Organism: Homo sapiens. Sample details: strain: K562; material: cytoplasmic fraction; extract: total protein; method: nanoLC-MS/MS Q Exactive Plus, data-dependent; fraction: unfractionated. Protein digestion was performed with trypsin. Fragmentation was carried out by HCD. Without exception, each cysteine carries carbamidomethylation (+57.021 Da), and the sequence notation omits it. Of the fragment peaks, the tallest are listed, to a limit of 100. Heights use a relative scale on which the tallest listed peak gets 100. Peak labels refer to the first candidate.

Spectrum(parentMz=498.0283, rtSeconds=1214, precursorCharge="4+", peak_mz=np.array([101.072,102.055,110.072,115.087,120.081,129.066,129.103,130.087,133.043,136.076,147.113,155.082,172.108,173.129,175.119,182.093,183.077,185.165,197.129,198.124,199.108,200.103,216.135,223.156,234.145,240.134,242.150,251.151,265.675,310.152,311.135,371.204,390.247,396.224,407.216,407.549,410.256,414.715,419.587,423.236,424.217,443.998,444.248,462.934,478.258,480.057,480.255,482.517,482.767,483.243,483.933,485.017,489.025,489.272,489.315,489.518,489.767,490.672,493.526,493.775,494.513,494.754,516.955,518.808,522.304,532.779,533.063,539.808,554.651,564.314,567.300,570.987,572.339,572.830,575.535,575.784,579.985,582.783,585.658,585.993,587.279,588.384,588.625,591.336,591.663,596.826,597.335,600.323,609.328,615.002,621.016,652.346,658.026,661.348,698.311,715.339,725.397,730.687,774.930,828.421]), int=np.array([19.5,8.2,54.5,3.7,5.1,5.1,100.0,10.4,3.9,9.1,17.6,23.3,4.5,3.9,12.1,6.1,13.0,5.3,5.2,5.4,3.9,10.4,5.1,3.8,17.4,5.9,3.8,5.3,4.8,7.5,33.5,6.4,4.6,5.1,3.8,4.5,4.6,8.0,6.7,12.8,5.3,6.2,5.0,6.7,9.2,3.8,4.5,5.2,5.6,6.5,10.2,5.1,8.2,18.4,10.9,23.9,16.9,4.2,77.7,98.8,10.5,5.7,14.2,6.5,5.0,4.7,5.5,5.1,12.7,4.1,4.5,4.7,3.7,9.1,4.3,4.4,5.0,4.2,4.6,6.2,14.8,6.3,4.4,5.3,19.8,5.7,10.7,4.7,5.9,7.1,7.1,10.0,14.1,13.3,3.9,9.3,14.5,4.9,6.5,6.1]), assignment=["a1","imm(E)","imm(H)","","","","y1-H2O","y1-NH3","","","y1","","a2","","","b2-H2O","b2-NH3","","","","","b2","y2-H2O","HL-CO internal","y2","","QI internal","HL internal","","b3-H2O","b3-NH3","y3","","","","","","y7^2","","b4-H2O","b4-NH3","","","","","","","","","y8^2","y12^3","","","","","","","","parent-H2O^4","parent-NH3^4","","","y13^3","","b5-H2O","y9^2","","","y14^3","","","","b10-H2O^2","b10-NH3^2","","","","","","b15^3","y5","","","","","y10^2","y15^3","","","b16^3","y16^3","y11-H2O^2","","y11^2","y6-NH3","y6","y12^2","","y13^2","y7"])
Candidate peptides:
#1 QAQIVKEKVHLQSEHSK | 99%
PTMs: none
Molecular formula: C86H145N27O27
Intensity explained: 64%
Bonds covered: 15 of 16
Protein match: Gamma-taxilin (TXLNG, Q9NUQ3)
Protein positions: 184-200
Order not shown by the fragments: S13-E14